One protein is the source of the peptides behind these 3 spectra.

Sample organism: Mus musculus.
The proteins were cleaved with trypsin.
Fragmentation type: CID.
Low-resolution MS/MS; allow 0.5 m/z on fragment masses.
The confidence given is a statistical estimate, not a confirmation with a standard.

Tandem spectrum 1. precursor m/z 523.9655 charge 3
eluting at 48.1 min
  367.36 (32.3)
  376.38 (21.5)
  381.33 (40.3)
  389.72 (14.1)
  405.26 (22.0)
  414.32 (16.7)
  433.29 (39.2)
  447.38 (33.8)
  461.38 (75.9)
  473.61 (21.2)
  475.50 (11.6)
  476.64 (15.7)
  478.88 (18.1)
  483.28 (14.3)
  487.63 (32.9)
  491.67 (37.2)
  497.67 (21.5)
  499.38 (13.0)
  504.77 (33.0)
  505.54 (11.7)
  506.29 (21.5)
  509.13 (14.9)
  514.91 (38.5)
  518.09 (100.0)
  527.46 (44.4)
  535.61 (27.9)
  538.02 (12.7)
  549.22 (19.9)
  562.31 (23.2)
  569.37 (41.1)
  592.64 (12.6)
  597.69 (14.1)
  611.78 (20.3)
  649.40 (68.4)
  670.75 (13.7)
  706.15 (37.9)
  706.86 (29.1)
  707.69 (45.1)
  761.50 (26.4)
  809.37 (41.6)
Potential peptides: {"[TMT6plex]-ALIPHC[Carbamidomethyl]SEGK[TMT6plex]": "99%"}
Peak assignments:
- precursor-H2O+++, 518.09
- b6++, 461.38
- y4, 649.40
- b3, 527.46
- y5, 809.37
- b8++, 569.37
- b5++, 381.33
- y2, 433.29
- b7++, 504.77
- b5, 761.50
- y3, 562.31
- y5++, 405.26
- y1, 376.38
- y6++, 473.61
- b2, 414.32
- a3, 499.38

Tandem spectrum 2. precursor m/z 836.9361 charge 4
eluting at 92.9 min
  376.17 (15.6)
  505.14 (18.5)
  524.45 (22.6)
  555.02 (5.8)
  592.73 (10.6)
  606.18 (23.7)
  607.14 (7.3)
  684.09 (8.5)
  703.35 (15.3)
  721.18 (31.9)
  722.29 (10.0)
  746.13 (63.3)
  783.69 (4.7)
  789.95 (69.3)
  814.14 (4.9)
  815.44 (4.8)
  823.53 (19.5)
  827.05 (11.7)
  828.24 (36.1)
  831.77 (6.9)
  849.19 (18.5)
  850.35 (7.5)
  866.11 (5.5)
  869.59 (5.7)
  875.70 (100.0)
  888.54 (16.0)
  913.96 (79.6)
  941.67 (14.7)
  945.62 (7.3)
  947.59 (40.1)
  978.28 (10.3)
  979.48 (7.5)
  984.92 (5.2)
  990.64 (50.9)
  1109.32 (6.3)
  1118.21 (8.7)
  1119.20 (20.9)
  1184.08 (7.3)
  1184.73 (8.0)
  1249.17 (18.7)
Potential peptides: {"[TMT6plex]-LLPHK[TMT6plex]PQLFQDNC[Carbamidomethyl]GEMEQDTEK[TMT6plex]": "99%"}
Peak assignments:
- b18+++, 875.70
- b19+++, 913.96
- b16+++, 789.95
- b15+++, 746.13
- b21+++, 990.64
- b20+++, 947.59
- y4, 721.18
- y3, 606.18
- b5++, 524.45
- y2, 505.14
- y5, 849.19
- b11++, 888.54
- y1, 376.17
- b11+++, 592.73
- y6, 978.28
- y4 isotope, 722.29
- b15++, 1118.21
- b13+++, 684.09
- y5 isotope, 850.35
- y6 isotope, 979.48
- b16++, 1184.08
- b12++, 945.62
- y3 isotope, 607.14
- y7, 1109.32
- y7++, 555.02

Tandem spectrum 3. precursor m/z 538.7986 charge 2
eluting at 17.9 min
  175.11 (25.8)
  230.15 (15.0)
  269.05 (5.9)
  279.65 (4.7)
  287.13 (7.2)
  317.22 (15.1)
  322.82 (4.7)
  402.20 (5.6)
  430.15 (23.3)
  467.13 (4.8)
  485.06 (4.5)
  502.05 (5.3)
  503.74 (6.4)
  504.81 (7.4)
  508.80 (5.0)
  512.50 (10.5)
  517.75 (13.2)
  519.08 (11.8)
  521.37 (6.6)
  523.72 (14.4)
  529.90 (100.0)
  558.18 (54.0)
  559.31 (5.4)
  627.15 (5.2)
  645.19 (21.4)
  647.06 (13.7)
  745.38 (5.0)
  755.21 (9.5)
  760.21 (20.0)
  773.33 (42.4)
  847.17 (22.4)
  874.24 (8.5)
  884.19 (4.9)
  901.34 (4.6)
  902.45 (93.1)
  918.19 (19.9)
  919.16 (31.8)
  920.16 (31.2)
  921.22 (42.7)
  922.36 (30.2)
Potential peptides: {"[TMT6plex]-SLQSQER": "99%"}
Peak assignments:
- precursor-H2O++, 529.90
- b6, 902.45
- b3, 558.18
- b5, 773.33
- y1, 175.11
- b2, 430.15
- b4, 645.19
- y6, 760.21
- b1, 317.22
- y5, 647.06
- y4, 519.08
- b5-H2O, 755.21
- y2-NH3, 287.13
- a2, 402.20
- b3 isotope, 559.31
- y4-NH3, 502.05
- b4-H2O, 627.15
- a5, 745.38
- b6-H2O, 884.19

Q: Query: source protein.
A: Endonuclease domain-containing 1 protein (Endod1, Q8C522).

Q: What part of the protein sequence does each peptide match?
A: ALIPHCSEGK (185-194), LLPHKPQLFQDNCGEMEQDTEK (257-278), SLQSQER (295-301).

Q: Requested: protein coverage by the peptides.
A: 39 of 501 amino acid residues (8%).